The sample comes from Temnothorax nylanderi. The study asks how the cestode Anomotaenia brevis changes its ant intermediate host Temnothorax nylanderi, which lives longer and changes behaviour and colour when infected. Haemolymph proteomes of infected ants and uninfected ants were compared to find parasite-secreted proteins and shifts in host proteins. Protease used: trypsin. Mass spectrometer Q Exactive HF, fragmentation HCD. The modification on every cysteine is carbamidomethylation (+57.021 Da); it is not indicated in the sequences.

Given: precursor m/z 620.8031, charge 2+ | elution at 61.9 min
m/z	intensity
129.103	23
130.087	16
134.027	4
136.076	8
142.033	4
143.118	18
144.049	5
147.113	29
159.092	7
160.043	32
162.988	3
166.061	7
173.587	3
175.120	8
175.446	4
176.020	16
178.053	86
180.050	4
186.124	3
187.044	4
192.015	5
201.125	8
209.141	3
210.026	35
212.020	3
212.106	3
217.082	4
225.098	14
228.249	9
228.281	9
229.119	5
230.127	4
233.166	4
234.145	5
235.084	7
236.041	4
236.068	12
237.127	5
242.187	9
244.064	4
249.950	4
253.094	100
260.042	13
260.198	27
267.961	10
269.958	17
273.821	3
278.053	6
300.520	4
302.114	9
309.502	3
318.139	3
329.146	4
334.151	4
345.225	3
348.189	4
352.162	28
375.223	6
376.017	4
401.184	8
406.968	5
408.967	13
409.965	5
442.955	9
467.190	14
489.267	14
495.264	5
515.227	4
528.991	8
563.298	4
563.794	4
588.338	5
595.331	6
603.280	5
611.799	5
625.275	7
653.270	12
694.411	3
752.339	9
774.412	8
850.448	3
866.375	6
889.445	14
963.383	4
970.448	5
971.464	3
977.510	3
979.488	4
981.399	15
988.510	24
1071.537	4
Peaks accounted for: 147.11 (y1) | 260.20 (y2) | 375.22 (y3) | 489.27 (y4) | 588.34 (y5) | 774.41 (y6) | 889.45 (y7) | 988.51 (y8) | 253.09 (b2) | 352.16 (b3) | 467.19 (b4) | 653.27 (b5) | 752.34 (b6) | 866.38 (b7) | 981.40 (b8) | 129.10 (y1-H2O) | 130.09 (y1-NH3) | 242.19 (y2-H2O) | 235.08 (b2-H2O) | 334.15 (b3-H2O) | 225.10 (a2) | 625.28 (a5) | 611.80 (prec-H2O(2+)) | 201.13 (internal DI-CO) | 229.12 (internal DI) | 302.11 (internal DW) | 329.15 (internal VND) | 401.18 (internal VDW) | 515.23 (internal DWVN) | 159.09 (Imm-W)
Possible peptides:
* DHVDWVNDIK	99%
Mods: none
Calculated mass: 1239.5884 Da
Intensity explained: 47%
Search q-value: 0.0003
Protein: 1-Cys peroxiredoxin (LOC112467686, A0A6J1RHI0)
Position in protein: 74-83
Observed mass: 1239.592 Da
Residues the ladder does not order: D1-H2